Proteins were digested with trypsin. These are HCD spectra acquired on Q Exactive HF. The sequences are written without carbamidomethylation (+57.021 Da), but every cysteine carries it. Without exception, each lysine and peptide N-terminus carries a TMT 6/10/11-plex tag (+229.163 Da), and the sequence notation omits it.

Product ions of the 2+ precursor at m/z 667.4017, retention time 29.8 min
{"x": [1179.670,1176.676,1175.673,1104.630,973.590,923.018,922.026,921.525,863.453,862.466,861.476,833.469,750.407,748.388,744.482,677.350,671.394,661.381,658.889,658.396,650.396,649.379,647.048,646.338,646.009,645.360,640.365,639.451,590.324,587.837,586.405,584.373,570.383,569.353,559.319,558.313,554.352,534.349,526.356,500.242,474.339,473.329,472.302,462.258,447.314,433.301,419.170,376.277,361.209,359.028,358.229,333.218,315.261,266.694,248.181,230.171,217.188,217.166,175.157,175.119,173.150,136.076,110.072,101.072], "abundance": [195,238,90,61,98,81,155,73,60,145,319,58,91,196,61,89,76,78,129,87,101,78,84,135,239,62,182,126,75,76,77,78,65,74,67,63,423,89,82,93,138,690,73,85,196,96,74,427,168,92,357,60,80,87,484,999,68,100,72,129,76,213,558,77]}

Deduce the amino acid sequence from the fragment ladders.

Since the precursor at m/z 667.4017 has charge 2+, its neutral mass is 1332.789 Da.

y-ion series, C-terminus onward, starting at 19.018 (water plus a proton):
y1 376.277: +357.259 = K(+229.16)
y2 473.329: +97.052 = P
y ion 744.482: +271.153 = a stretch that the mass alone does not identify
y ion 973.590: +229.108 = a gap that fits Q + T (order open)
From the last y ion to the whole peptide (MH+): 360.21 = M with the terminal +229.16

b series read N-terminus first; origin at a proton (1.007):
b1 361.209: +360.202 = M with the terminal +229.16
b2 462.258: +101.049 = T
b3 590.324: +128.066 = Q
b4 677.350: +87.026 = S
b5 748.388: +71.038 = A
b6 861.476: +113.088 = L/I
Interval from the last b ion to the full peptide (MH+ less H2O): 454.31 = a gap that fits K(+229.16) + P (order open)

Assigned peptide MTQSALPK, theoretical mass 1332.784 Da. The masses do not tell L from I, so that choice is not read from the ladders.

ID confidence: 99%
Peak identities: y1 = 376.277; y2 = 473.329; y5 = 744.482; y7 = 973.590; b1 = 361.209; b2 = 462.258; b3 = 590.324; b4 = 677.350; b5 = 748.388; b6 = 861.476; a1 = 333.218; p-H2O²⁺ = 658.396; p-NH3²⁺ = 658.889; imm Q = 101.072; whole tag = 230.171